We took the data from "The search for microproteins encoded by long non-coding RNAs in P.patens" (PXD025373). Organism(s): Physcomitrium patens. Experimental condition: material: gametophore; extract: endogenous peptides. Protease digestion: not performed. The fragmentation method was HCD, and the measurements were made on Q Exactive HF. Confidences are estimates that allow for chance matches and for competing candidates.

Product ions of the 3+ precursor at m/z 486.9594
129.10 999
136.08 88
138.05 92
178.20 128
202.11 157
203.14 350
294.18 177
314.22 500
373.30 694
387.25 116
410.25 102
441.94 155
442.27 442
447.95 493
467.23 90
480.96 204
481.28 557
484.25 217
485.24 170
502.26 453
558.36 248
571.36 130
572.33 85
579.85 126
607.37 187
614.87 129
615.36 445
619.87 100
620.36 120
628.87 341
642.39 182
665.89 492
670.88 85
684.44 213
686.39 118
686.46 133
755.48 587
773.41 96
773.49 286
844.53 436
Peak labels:
mz,ion
203.14,y_2
558.36,y_6
686.46,y_7
773.49,y_8
387.25,y_8++
844.53,y_9
579.85,y_12++
615.36,y_13++
665.89,y_14++
502.26,b_5
686.39,b_7
773.41,b_8
572.33,b_12++
628.87,b_13++
755.48,y_8-H2O
484.25,b_5-H2O
485.24,b_5-NH3
619.87,b_13-H2O++
620.36,b_13-NH3++
480.96,parent-H2O+++
481.28,parent-NH3+++
Top hit: KTANSIASKGKGILA 99%
Mods: none; Formula: C63H115N19O20; Theoretical neutral mass: 1457.8566 Da; Precursor mass error: -0.1 ppm; Explained intensity: 53%; Bond coverage: 10 of 14; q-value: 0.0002; Protein match: Fructose-bisphosphate aldolase (LOC112274252, A0A2K1IRE6); Position in protein: 52-66; Protein's organism: Physcomitrium patens; Observed mass: 1457.856 Da; Residues the ladder does not order: N4-S5, G10-G12, L14-A15